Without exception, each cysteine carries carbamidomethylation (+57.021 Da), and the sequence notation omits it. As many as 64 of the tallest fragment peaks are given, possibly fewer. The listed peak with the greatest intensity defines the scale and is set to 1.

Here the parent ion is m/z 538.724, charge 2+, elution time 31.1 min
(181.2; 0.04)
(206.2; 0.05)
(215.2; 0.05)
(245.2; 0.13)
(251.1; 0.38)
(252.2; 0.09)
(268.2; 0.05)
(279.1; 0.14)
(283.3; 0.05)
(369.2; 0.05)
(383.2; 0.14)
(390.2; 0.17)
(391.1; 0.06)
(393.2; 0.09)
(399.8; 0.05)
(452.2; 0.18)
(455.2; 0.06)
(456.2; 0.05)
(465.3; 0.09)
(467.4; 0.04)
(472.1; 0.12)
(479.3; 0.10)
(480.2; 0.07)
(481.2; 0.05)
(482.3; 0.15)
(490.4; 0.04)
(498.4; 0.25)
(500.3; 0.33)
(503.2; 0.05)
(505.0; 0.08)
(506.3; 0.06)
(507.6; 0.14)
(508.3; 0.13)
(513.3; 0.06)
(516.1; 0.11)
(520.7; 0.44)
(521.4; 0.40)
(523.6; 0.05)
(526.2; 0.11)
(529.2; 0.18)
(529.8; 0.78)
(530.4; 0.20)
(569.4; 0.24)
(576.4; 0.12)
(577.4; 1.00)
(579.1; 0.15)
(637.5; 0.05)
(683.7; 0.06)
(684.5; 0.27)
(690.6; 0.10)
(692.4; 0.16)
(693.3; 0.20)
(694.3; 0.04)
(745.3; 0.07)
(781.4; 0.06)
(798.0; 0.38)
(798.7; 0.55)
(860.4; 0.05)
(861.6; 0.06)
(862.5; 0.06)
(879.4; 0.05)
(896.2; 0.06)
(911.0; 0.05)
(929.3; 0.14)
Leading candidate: DYNDADMAR(+6)
Chance of being right: 0.99
Could also be: n/a
Elemental formula: C36[13C]6H63N13O18S
Calculated mass: 1075.4336 Da
Explained intensity: 35%
Cleavages seen: 6 of 8
Source protein: LRP chaperone MESD (Mesd, Q9ERE7)
Position in protein: 48-56
Protein's organism: Mus musculus
Stretches of unproven order: D1-Y2, M7-A8
Fragment matches: 181.2 [y1], 251.1 [a2], 279.1 [b2], 383.2 [y3], 393.2 [b3], 399.8 [y7^2+], 498.4 [y4], 508.3 [b4], 529.8 [precursor-H2O^2+], 569.4 [y5], 579.1 [b5], 684.5 [y6], 781.4 [y7-NH3], 798.7 [y7], 879.4 [b8-NH3], 896.2 [b8]

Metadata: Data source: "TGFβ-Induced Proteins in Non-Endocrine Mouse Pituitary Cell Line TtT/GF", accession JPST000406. Source species: Mus musculus. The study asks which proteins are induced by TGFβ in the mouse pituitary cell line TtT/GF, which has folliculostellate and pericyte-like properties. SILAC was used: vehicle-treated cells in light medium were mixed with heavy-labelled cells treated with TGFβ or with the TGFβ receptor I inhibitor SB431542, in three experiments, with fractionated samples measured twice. Sample details: strain: TtT/GF; material: cultured cells; silac mix: vehicle (light) and SB431542 TGFβ receptor I inhibitor (heavy); fraction: fraction 1. The enzyme used for digestion was trypsin. The instrument in this experiment was LTQ Orbitrap. Fragment masses are of low resolution, good to about 0.5 m/z.